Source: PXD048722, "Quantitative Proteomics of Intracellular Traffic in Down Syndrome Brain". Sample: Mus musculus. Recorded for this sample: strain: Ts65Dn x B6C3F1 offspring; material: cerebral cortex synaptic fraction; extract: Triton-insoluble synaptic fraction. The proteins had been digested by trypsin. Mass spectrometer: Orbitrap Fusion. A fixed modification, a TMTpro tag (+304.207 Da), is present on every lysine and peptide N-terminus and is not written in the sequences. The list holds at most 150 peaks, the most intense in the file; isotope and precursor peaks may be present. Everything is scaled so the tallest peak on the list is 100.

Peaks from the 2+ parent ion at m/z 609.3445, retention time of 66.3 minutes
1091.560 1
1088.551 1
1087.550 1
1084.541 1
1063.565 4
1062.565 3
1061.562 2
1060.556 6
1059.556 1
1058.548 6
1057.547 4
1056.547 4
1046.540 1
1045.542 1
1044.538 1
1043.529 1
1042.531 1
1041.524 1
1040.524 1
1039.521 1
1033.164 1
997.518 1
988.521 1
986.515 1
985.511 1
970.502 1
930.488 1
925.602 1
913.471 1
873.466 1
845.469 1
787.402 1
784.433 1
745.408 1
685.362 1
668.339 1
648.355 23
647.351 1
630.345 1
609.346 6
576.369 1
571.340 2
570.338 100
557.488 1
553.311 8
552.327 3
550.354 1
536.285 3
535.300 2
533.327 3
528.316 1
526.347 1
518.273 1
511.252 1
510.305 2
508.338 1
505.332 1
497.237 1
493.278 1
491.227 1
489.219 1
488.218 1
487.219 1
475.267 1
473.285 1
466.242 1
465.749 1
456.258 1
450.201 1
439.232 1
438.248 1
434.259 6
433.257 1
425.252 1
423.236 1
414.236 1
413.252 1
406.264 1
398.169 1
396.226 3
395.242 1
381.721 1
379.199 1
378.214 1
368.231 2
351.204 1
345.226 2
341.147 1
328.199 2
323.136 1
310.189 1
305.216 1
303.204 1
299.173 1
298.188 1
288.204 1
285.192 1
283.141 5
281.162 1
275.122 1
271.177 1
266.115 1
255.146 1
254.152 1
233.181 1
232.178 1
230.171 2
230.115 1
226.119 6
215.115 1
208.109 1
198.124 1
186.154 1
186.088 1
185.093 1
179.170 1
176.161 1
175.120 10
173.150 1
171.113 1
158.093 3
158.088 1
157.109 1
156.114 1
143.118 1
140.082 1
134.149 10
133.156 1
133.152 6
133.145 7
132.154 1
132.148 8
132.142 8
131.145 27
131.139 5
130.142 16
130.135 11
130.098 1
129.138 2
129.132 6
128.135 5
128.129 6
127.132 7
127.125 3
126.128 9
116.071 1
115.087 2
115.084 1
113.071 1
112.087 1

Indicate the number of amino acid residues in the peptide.
8 residues long.

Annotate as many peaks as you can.
175.120 y1 | 288.204 y2 | 345.226 y3 | 473.285 y4 | 570.338 y5 | 685.362 y6 | 784.433 y7 | 434.259 b1 | 533.327 b2 | 648.355 b3 | 745.408 b4 | 873.466 b5 | 930.488 b6 | 157.109 y1-18 | 158.093 y1-17 | 271.177 y2-17 | 328.199 y3-17 | 456.258 y4-17 | 553.311 y5-17 | 668.339 y6-17 | 630.345 b3-18 | 406.264 a1 | 505.332 a2 | 845.469 a5 | 609.346 precursor(2+) | 143.118 int(GL-28) | 171.113 int(GL) | 186.088 int(QG) | 198.124 int(PQ-28) | 226.119 int(PQ) | 283.141 int(PQG) | 299.173 int(QGL) | 341.147 int(DPQ) | 396.226 int(PQGL) | 398.169 int(DPQG) | 112.087 imm R-17 | 305.216 tag ion | 126.128 reporter ion | 127.125 reporter ion | 127.132 reporter ion | 128.129 reporter ion | 128.135 reporter ion | 129.132 reporter ion | 129.138 reporter ion | 130.135 reporter ion | 130.142 reporter ion | 131.139 reporter ion | 131.145 reporter ion | 132.142 reporter ion | 132.148 reporter ion | 132.154 reporter ion | 133.145 reporter ion | 133.152 reporter ion | 133.156 reporter ion | 134.149 reporter ion | 571.340 y5 M+1

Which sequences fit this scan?
EVDPQGLR
Posterior probability: 99%

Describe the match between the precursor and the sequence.
From the calculated m/z, 609.3441, an error of +0.7 ppm follows.

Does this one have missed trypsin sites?
No missed cleavages.

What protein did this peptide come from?
Dynamin-2 (Dnm2, P39054), residues 192 to 199 (other genes whose proteins hold it: 1).